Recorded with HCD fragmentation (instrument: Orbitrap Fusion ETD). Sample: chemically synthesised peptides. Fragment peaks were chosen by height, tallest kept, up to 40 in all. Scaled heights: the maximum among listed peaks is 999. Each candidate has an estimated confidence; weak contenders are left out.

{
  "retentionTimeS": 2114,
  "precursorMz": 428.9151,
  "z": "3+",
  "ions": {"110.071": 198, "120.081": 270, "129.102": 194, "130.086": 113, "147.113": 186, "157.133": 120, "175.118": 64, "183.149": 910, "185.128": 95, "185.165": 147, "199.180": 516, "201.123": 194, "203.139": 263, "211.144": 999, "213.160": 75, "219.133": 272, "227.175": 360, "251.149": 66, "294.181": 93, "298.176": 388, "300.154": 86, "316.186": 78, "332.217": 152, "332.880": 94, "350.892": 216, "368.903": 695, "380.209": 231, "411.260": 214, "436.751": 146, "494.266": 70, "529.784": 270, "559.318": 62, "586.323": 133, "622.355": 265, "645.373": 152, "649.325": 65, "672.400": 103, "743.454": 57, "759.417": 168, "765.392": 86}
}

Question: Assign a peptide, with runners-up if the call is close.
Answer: LLADLHGTVAFK (confident, 99%)

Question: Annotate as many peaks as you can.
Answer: 110.071 [imm(H)], 120.081 [imm(F)], 129.102 [y1-H2O], 130.086 [y1-NH3], 147.113 [y1], 199.180 [a2], 227.175 [b2], 294.181 [y2], 300.154 [internal LAD], 380.209 [y7²⁺], 436.751 [y8²⁺], 494.266 [y9²⁺], 529.784 [y10²⁺], 586.323 [y11²⁺], 622.355 [y6], 645.373 [b6-H2O], 759.417 [y7]

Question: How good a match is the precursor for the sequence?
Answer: Theory gives m/z 428.9152; the error is then -0.2 ppm.

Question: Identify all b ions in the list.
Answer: b2.